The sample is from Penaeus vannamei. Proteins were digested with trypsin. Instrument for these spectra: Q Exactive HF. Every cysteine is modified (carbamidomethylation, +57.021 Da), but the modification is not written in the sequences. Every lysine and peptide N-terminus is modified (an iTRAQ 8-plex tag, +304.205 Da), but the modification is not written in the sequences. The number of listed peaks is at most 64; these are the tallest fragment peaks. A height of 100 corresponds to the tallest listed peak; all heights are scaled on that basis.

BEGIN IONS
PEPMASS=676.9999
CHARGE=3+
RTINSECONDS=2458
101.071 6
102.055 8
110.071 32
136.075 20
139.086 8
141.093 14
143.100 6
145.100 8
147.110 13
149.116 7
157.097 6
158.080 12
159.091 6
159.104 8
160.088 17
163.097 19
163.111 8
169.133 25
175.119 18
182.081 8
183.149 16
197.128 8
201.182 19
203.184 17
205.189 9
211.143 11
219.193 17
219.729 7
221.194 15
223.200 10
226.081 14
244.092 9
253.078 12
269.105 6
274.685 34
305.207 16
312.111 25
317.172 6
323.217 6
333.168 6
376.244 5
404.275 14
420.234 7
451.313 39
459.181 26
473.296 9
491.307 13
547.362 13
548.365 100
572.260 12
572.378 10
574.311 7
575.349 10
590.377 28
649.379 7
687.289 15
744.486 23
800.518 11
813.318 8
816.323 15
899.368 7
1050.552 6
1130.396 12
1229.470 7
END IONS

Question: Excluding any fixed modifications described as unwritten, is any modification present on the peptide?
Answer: No reportable modification.

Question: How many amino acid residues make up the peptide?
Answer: Number of residues: 15.

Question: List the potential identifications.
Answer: VSVPIVSDDECRDAY
How sure: secure, 99%

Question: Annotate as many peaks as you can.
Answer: 102.055 = immonium E, 136.075 = immonium Y, 182.081 = y1, 404.275 = b1, 473.296 = b2-H2O, 491.307 = b2, 572.378 = b3-H2O, 590.377 = b3, 800.518 = b5, 813.318 = y6, 1130.396 = y9, 1229.470 = y10

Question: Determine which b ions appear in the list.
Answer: b1, b2, b3 and b5.

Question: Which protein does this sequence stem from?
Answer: Trypsinogen 2 (C7M84_012950, A0A3R7M136), residues 182 to 196; the same sequence is also encoded elsewhere (other genes: 7).

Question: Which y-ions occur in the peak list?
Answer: y1, y6, y9 and y10.

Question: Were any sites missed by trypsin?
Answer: Cleavage did not occur after R12; the total is 1.